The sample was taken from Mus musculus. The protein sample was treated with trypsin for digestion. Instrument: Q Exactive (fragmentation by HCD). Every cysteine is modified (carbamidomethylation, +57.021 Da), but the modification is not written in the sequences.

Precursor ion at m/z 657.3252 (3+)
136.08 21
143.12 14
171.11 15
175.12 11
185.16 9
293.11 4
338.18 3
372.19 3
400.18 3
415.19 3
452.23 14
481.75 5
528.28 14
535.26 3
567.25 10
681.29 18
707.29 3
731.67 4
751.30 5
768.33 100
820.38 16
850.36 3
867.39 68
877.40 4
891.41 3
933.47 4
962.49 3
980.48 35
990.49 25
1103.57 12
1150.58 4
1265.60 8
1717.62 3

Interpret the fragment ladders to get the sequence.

Neutral precursor mass: 1968.954 Da, from m/z 657.3252 at charge 3+.

y series, read from the C-terminus, beginning at water plus a proton (19.018):
y1 175.12: +156.10 = R
y2 338.18: +163.06 = Y
y3 452.23: +114.05 = N
y4 567.25: +115.02 = D
y5 681.29: +114.04 = N
y6 768.33: +87.04 = S
y7 867.39: +99.06 = V
y8 980.48: +113.09 = L/I
y10 1150.58: +170.10 = possibly A + V, or G + L/I
y11 1265.60: +115.02 = D
From the final y ion to the full peptide (MH+): 704.36 = a gap that this step does not resolve

b ladder, starting at 1.007 for a proton, read from the N-terminus:
b2 171.11: +170.10 = possibly A + V, or G + L/I
b? 820.38: +649.27 = a gap that this step does not resolve
b? 877.40: +57.02 = G
b? 990.49: +113.09 = L/I
b? 1103.57: +113.08 = L/I

The complement of y 1265.60 lies 534.26 from b 171.11: a gap that this step does not resolve

That gives [170.10 Da][534.26 Da]DGLLVSNDNYR; these steps do not settle the rest. Any L could be I.

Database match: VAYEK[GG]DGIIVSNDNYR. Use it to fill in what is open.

VA accounts for the 170.10 gap (calc. 170.106).
YEK[GG] accounts for the 534.26 gap (calc. 534.244).
The whole peptide comes to 1968.954 Da, against 1968.954 measured.

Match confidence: confident, 99%
Interpreted peaks: Y immonium at 136.08 | a_2 at 143.12 | b_2 at 171.11 | y_1 at 175.12 | internal YE at 293.11 | y_2 at 338.18 | internal EK[GG] at 372.19 | y_3 at 452.23 | internal K[GG]DGI at 528.28 | y_4 at 567.25 | y_5 at 681.29 | y_6-NH3 at 751.30 | y_6 at 768.33 | b_6 at 820.38 | y_7-NH3 at 850.36 | y_7 at 867.39 | b_7 at 877.40 | y_14-H2O 2+ at 891.41 | y_8 at 980.48 | b_8 at 990.49 | b_9 at 1103.57 | y_10 at 1150.58 | y_11 at 1265.60